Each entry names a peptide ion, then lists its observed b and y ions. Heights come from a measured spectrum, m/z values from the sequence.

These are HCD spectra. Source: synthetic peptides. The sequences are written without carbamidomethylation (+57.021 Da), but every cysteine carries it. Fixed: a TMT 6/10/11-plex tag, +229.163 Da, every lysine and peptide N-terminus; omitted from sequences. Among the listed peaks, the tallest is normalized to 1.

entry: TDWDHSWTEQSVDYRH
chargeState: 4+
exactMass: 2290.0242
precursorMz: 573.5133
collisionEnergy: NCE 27
mass_to_charge: [156.077,238.124,295.638,312.178,345.172,388.688,442.709,446.245,475.241,486.225,579.264,590.268,629.788,689.337,694.309,747.351,758.339,776.369,801.855,884.410,971.442]
abundance: [0.690,0.170,0.070,0.060,0.110,0.090,0.250,0.150,0.530,0.230,0.210,1.000,0.270,0.250,0.730,0.250,0.340,0.350,0.160,0.070,0.060]
annotation: ["y1","y3++","y4++","y2","y5++","y6++","b5++","b2","y3","b6++","b7++","y4","b8++","y5","b9++","b4","b10++","y6","b11++","b5","b6"]

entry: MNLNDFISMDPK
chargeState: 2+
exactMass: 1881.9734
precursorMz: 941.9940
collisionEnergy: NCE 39
mass_to_charge: [361.211,376.276,473.328,475.254,588.338,702.381,719.396,806.428,817.408,919.512,964.476,1066.580,1077.560,1164.592,1295.650,1410.660]
abundance: [0.090,0.090,1.000,0.140,0.070,0.040,0.010,0.030,0.210,0.010,0.080,0.010,0.040,0.020,0.010,0.070]
annotation: ["b1","y1","y2","b2","b3","b4","y4","y5","b5","y6","b6","y7","b7","b8","y9","b10"]

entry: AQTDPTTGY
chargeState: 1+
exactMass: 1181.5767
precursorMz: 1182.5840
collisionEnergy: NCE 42
mass_to_charge: [182.081,239.103,301.207,340.150,429.266,530.314,538.251,645.341,742.393,843.441]
abundance: [0.060,0.070,1.000,0.030,0.740,0.200,0.020,0.660,0.020,0.010]
annotation: ["y1","y2","b1","y3","b2","b3","y5","b4","b5","b6"]

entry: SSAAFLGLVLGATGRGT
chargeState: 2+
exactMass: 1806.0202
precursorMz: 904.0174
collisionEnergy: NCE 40
mass_to_charge: [317.202,333.188,390.210,404.234,475.271,491.257,546.308,562.294,619.316,693.377,732.400,806.461,815.978,831.468,844.488,863.482,944.552,976.567,1001.574,1075.635,1114.658,1188.719,1245.740,1261.726,1316.778,1332.763,1403.801,1490.833]
abundance: [0.370,0.040,0.080,0.450,0.630,0.070,0.910,0.070,0.210,0.850,0.220,0.350,0.090,0.190,0.040,1.000,0.100,0.590,0.470,0.280,0.300,0.070,0.060,0.290,0.030,0.220,0.130,0.150]
annotation: ["b1","y3","y4","b2","b3","y5","b4","y6","y7","b5","y8","b6","b15++","y9","b16++","b7","y10","b8","y11","b9","y12","b10","b11","y13","b12","y14","y15","y16"]

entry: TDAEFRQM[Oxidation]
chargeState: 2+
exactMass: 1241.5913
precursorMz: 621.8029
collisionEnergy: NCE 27
mass_to_charge: [166.053,294.112,331.218,446.245,475.251,517.282,539.280,597.281,646.325,793.393,797.361,912.388]
abundance: [0.060,0.080,0.130,0.680,0.370,0.060,0.350,0.540,1.000,0.200,0.520,0.090]
annotation: ["y1","y2","b1","b2","b6++","b3","b7++","y4","b4","b5","y6","y7"]

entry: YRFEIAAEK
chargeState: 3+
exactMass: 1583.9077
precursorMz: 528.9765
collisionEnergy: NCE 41
mass_to_charge: [275.171,348.705,376.276,393.234,413.226,469.768,505.318,540.806,549.335,576.355,596.848,605.327,647.393,696.403,760.477,825.446,889.519,938.530,1009.567,1036.588,1080.604,1209.646]
abundance: [0.447,0.071,0.941,0.200,1.000,0.177,0.741,0.200,0.082,0.824,0.035,0.129,0.871,0.059,0.247,0.329,0.082,0.106,0.129,0.106,0.129,0.094]
annotation: ["b2++","b3++","y1","b1","b4++","b5++","y2","b7++","b2","y3","y8++","b8++","y4","b3","y5","b4","y6","b5","b6","y7","b7","b8"]

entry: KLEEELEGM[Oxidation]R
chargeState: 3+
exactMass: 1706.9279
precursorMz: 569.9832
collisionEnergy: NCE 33
mass_to_charge: [175.119,294.218,350.760,379.176,415.281,479.802,508.218,544.324,600.866,621.302,665.387,693.898,750.345,767.415,879.388,1121.514]
abundance: [0.360,0.250,0.170,0.270,0.450,0.330,0.030,0.970,0.560,0.080,1.000,0.560,0.040,0.150,0.050,0.030]
annotation: ["y1","b1++","b2++","y3","b3++","b4++","y4","b5++","b6++","y5","b7++","b8++","y6","b9++","y7","y9"]

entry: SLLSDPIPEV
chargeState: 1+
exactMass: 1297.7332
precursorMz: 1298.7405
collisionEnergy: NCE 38
mass_to_charge: [317.202,344.182,430.286,543.370,630.402,745.429,842.482,955.566]
abundance: [0.310,0.140,0.500,0.350,0.190,1.000,0.140,0.050]
annotation: ["b1","y3","b2","b3","b4","b5","b6","b7"]

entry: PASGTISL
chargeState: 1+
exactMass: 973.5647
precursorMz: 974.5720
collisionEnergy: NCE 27
mass_to_charge: [398.260,485.292,542.314,643.361,756.445,843.477]
abundance: [0.370,0.300,0.170,0.610,1.000,0.540]
annotation: ["b2","b3","b4","b5","b6","b7"]

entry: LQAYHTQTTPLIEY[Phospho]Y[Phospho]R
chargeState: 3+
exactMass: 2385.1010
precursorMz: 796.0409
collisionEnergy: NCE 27
mass_to_charge: [175.119,343.254,421.740,472.264,536.293,542.350,557.224,586.817,607.748,637.341,661.178,705.413,772.825,798.951,841.355,842.472,863.472,903.305,943.520,1016.389,1113.442,1214.489,1273.674,1315.537,1544.643]
abundance: [0.100,0.030,0.260,0.330,0.500,0.050,0.410,0.310,0.060,0.560,0.110,0.220,0.050,0.130,0.050,0.210,0.060,0.170,0.070,0.080,1.000,0.160,0.050,0.160,0.040]
annotation: ["y1","b1","b5++","b6++","b7++","b3","y7++","b8++","y8++","b9++","y3","b4","y11++","b12++","y12++","b5","b13++","y5","b6","y6","y7","y8","b9","y9","y11"]